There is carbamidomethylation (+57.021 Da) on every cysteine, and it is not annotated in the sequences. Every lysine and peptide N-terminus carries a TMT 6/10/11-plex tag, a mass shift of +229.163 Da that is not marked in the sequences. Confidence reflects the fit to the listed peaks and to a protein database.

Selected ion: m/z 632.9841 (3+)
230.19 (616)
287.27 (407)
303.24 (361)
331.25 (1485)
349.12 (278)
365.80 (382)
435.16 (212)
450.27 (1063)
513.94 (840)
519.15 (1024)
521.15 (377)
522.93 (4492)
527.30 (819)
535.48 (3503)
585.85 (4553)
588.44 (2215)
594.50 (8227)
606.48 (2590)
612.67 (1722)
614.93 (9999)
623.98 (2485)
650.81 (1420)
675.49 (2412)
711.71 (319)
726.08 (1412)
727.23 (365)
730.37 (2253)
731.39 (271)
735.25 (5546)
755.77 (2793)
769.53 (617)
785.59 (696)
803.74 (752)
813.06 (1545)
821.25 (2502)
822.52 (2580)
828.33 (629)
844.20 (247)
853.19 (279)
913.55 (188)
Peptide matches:
1) TPVVESARPNS(+79.97)TSSR [95%]
Chemical formula: C72[13C]4H131N23[15N]O30P; Calculated mass: 1895.9305 Da; Precursor error: -0.0 ppm; Explained intensity: 38%; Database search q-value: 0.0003; Taxon: Homo sapiens; Neutral mass: 1895.930 Da
Peak labels: 303.24: a(1)+, 331.25: b(1)+, 349.12: y(3)+, 365.80: y(7)-H3PO4++, 450.27: y(4)+, 519.15: y(5)-H3PO4+ or y(9)-H2O++, 522.93: y(10)-H3PO4++ or y(14)+++, 527.30: b(3)+, 535.48: b(8)++, 675.49: b(11)-H3PO4++, 726.08: b(12)-H3PO4++, 730.37: y(7)-H3PO4+, 735.25: y(13)++ or y(14)-H3PO4++, 769.53: b(13)-H3PO4++, 813.06: b(14)-H3PO4++, 828.33: y(7)+, 913.55: b(7)+

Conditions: The material is from Homo sapiens. RIPA lysis, FASP trypsin/LysC digestion, TMT10-plex labelling, TiO2 and Fe-NTA phosphopeptide enrichment, basic pH RP fractionation into 18 super-fractions, nanoLC C18, Orbitrap Fusion Lumos SPS-MS3. Conditions of this sample: strain: ALL-5 primary acute lymphoblastic leukemia cells; material: cells (G1 phase, elutriated); health: acute lymphoblastic leukemia; medium: Iscove's Modified Dulbecco's Medium with supplements; extract: phosphopeptide enriched (TiO2 and Fe-NTA). Protease for the digest: trypsin. MS used: Orbitrap Fusion Lumos. Low-resolution MS/MS; allow 0.5 m/z on fragment masses.